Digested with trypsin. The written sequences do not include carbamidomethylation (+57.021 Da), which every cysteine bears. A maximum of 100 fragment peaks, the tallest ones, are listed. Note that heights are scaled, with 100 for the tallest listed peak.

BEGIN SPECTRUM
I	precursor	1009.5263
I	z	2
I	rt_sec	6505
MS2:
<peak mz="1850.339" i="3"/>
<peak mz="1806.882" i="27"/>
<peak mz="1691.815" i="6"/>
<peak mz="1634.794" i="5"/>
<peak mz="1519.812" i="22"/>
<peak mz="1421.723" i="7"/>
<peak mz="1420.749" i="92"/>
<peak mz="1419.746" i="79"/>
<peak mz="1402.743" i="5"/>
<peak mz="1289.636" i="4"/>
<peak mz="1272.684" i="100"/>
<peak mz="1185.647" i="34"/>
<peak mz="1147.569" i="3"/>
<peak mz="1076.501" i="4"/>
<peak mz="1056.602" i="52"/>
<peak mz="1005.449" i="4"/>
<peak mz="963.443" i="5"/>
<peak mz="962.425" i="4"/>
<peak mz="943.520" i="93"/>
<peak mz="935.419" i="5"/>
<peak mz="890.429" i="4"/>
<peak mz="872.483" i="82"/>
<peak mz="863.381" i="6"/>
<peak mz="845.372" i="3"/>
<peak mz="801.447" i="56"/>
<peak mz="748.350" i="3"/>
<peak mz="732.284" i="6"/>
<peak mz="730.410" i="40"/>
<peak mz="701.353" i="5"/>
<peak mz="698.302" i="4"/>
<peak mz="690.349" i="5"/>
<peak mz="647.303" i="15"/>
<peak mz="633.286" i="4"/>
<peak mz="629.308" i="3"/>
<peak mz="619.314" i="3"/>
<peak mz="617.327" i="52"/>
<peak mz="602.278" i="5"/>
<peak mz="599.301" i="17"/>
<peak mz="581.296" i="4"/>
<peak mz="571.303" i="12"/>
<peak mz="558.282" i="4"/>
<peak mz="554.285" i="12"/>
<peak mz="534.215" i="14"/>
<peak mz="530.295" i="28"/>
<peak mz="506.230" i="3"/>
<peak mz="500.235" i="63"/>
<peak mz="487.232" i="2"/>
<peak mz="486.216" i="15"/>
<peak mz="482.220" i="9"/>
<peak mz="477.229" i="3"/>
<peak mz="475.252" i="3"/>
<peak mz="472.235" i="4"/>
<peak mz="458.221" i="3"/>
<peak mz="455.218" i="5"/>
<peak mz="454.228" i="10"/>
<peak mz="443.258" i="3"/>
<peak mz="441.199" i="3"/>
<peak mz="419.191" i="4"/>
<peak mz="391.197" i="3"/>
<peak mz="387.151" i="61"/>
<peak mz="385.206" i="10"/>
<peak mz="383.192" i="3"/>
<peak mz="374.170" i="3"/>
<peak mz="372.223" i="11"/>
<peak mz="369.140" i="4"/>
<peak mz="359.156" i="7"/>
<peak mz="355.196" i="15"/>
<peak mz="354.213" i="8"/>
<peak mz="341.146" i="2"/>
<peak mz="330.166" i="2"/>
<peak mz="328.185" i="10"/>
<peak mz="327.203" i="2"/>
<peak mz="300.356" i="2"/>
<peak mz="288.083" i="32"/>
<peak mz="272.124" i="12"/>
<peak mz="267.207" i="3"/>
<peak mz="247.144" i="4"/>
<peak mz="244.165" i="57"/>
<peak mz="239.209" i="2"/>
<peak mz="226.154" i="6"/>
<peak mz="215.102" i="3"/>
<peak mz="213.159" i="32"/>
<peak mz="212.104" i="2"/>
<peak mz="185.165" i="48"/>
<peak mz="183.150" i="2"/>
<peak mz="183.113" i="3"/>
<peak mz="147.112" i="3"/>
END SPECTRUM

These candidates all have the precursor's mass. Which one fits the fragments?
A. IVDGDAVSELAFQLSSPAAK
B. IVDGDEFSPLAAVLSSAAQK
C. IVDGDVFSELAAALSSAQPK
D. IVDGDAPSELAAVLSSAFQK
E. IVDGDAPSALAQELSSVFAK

IVDGDVFSELAAALSSAQPK, candidate C.

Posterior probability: 99%
Ion assignments: y1 147.112; a2 185.165; b2 213.159; internal VD 215.102; y2-H2O 226.154; y2 244.165; internal VF 247.144; internal VDG 272.124; internal DGD 288.083; internal LAAA 327.203; b3 328.185; internal SEL 330.166; y3-H2O 354.213; y3-NH3 355.196; y3 372.223; internal SSAQ 374.170; b4 385.206; internal VDGD 387.151; internal GDVF 419.191; y4 443.258; b5-H2O 482.220; b5 500.235; y5 530.295; b6-H2O 581.296; b6 599.301; y6 617.327; y7 730.410; y8 801.447; y9 872.483; y10 943.520; y11 1056.602; y12 1185.647; y13 1272.684; y14 1419.746; y14+i 1420.749